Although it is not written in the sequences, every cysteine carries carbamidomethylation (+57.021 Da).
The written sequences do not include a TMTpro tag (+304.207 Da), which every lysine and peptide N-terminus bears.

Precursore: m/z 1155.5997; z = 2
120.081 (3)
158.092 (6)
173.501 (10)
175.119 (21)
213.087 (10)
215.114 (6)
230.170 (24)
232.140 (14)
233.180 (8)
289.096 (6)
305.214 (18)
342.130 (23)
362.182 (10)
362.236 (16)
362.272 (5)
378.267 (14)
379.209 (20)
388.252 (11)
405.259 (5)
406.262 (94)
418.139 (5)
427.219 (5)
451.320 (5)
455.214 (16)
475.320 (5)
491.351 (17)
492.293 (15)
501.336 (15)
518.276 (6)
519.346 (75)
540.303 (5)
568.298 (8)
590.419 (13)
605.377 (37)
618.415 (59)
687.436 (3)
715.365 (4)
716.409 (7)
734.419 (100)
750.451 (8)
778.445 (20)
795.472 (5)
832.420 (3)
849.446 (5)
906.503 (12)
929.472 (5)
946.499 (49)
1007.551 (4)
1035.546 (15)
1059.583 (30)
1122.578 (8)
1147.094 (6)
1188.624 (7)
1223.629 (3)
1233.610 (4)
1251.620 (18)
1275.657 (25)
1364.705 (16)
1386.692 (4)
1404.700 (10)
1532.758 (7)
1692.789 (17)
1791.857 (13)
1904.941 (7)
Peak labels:
175.119,y1
232.140,y2
379.209,y3
492.293,y4
605.377,y5
734.419,y6
849.446,y7
946.499,y8
1059.583,y9
1188.624,y10
1275.657,y11
1404.700,y12
1532.758,y13
1692.789,y14
1791.857,y15
1904.941,y16
406.262,b1
519.346,b2
618.415,b3
778.445,b4
906.503,b5
1035.546,b6
1122.578,b7
1251.620,b8
1364.705,b9
158.092,y1-NH3
215.114,y2-NH3
362.182,y3-NH3
716.409,y6-H2O
832.420,y7-NH3
929.472,y8-NH3
1386.692,y12-H2O
501.336,b2-H2O
1233.610,b8-H2O
378.267,a1
491.351,a2
590.419,a3
750.451,a4
1007.551,a6
1223.629,a8
1147.094,p-NH3(2+)
213.087,int. PD
289.096,int. CQ
342.130,int. PDE
418.139,int. CQE
427.219,int. SELP
455.214,int. ELPD
568.298,int. PDELL
715.365,int. PDELLF
120.081,imm(F)
305.214,cleaved tag
Candidates, best first:
#1 TIVCQESELPDELLFGR | very high
Molecular formula: C95[13C]7H165N23[15N]2O33S
Observed mass: 2309.185 Da

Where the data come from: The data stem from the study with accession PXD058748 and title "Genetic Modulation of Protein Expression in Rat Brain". Species sampled: Rattus norvegicus. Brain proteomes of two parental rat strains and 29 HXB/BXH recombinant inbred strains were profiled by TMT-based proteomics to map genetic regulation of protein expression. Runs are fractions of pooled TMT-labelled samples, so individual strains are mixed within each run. Experimental condition: material: whole brain. Proteins were proteolysed with trypsin. Note that the data were acquired on Orbitrap Fusion with HCD fragmentation.